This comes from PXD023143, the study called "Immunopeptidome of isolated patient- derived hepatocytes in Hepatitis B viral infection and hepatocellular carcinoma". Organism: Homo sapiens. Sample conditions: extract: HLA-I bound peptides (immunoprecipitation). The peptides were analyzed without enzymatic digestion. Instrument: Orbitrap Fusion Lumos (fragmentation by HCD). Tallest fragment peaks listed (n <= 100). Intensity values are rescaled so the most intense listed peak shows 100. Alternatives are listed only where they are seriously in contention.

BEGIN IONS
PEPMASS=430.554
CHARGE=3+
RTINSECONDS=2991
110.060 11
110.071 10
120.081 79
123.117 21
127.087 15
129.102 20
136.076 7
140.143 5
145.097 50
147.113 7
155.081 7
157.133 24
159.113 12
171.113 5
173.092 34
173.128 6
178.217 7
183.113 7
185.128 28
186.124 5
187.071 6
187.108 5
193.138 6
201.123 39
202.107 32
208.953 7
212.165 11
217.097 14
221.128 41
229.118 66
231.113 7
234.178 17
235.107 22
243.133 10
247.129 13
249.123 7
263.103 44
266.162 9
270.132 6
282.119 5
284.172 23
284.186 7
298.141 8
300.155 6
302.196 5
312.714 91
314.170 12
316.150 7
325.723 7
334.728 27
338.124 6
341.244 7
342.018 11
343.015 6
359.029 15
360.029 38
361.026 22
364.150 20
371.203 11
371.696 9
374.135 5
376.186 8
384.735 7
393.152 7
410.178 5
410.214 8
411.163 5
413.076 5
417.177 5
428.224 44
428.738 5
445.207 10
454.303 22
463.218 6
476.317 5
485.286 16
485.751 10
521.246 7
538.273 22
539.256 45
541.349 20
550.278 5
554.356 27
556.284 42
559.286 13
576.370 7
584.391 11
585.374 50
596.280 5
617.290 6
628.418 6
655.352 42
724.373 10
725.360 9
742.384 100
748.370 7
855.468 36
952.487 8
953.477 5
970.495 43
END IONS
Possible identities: {"ATFDLSVQGSHK": "99%"}
Modifications: none; Elemental formula: C56H88N16O19; Calculated mass: 1288.6412 Da; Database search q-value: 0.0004; Order not shown by the fragments: A1-T2
Fragment annotation: 742.384 y7 | 120.081 F immonium | 145.097 a2 | 539.256 y5-NH3 | 428.224 y4 | 970.495 y9 | 655.352 y6 | 556.284 y5 | 855.468 y8 | 173.092 b2 | 284.172 y2 | 538.273 y5-H2O | 129.102 y1-H2O | 364.150 int(TFD) | 559.286 y10²⁺ | 371.203 y3 | 110.071 H immonium | 724.373 y7-H2O | 485.751 y9²⁺ | 725.360 y7-NH3 | 371.696 y7²⁺ | 266.162 y2-H2O | 952.487 y9-H2O | 376.186 int(FDL) | 410.214 y4-H2O | 298.141 int(DLS-H2O) | 155.081 b2-H2O | 147.113 y1 | 316.150 int(DLS) | 270.132 y5-NH3²⁺ | 463.218 int(FDLS) | 617.290 b6-H2O | 953.477 y9-NH3 | 282.119 int(GSH) | 410.178 int(QGSH) | 417.177 b4-H2O | 550.278 y10-H2O²⁺